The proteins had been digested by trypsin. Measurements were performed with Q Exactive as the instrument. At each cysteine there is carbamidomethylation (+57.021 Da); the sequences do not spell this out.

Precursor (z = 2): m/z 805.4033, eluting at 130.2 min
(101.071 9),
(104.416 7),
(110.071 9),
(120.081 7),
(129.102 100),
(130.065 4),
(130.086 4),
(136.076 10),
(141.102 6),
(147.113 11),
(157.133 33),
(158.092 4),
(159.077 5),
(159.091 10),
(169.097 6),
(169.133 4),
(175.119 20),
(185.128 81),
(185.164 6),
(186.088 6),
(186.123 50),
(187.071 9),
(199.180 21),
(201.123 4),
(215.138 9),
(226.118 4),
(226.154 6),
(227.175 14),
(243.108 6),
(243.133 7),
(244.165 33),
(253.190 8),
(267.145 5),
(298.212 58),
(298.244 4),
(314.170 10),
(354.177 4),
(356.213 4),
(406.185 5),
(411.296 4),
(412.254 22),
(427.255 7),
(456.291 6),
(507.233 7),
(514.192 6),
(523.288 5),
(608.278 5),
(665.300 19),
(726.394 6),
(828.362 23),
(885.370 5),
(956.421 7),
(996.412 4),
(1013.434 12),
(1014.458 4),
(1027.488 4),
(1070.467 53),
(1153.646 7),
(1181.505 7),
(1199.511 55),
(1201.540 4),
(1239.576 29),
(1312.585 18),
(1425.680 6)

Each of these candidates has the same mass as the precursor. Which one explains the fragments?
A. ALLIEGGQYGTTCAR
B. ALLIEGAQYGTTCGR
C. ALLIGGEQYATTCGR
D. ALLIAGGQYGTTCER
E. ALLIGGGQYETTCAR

ALLIEGGQYGTTCAR, choice A.

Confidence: 99%
Fragment matches:
y1: 175.119
y3: 406.185
y4: 507.233
y5: 608.278
y6: 665.300
y7: 828.362
y8: 956.421
y9: 1013.434
y10: 1070.467
y11: 1199.511
y12: 1312.585
y13: 1425.680
b2: 185.128
b3: 298.212
b4: 411.296
y1-NH3: 158.092
y9-NH3: 996.412
y11-H2O: 1181.505
a2: 157.133
internal GT: 159.077
internal GQ: 186.088
internal LL-CO: 199.180
internal IE-CO: 215.138
internal LL: 227.175
internal GGQ: 243.108
internal IE: 243.133
imm Q: 101.071
imm Y: 136.076
Further peaks fit a co-eluting peptide: DAGKPDWDWQPAPK, 2+, precursor 805.88. Ions: y1 147.113, b2 187.071, y2 244.165, y4 412.254, y6 726.394, b8 885.370, y10 1239.576